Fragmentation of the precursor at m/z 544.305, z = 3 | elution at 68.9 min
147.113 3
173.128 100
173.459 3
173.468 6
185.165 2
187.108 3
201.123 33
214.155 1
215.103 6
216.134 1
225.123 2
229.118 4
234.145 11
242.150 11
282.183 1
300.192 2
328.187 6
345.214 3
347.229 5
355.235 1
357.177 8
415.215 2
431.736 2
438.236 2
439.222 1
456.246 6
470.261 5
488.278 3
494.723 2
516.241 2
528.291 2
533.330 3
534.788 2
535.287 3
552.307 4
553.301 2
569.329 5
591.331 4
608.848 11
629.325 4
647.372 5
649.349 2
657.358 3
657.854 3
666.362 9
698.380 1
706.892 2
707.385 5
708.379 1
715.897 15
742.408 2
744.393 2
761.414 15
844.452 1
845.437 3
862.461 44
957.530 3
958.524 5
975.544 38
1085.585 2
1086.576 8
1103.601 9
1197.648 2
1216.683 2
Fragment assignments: y1 147.113, a2 173.128, int VD-CO 187.108, b2 201.123, int LQ-CO 214.155, int VD 215.103, y2-H2O 216.134, int DL 229.118, y2 234.145, int LQ 242.150, b3-H2O 282.183, b3 300.192, int LVD 328.187, y3 347.229, int LQL 355.235, int DLQ 357.177, b4 415.215, y7^2 431.736, int VDLQ 456.246, int DLQL 470.261, y8^2 488.278, int TNNK(cm) 516.241, y4 533.330, y9^2 552.307, y10^2 608.848, y5 647.372, y11-H2O^2 657.358, y11-NH3^2 657.854, y11^2 666.362, y12-H2O^2 706.892, y12-NH3^2 707.385, y12^2 715.897, y6-NH3 744.393, y6 761.414, y7-H2O 844.452, y7-NH3 845.437, y7 862.461, y8-H2O 957.530, y8-NH3 958.524, y8 975.544, y9-H2O 1085.585, y9-NH3 1086.576, y9 1103.601, y10 1216.683
Likeliest peptide: SLVDLQLTNNK(cm)ISK
Estimated probability: 75%
Other contenders: none close
Precursor neutral mass: 1629.893 Da

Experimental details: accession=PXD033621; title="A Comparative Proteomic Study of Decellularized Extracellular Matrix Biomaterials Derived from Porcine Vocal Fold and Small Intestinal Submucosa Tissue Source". Origin (species): Sus scrofa. Experimental condition: material: small intestinal submucosa; treatment: decellularized (commercial). The protease used was trypsin. MS instrument: Orbitrap Fusion.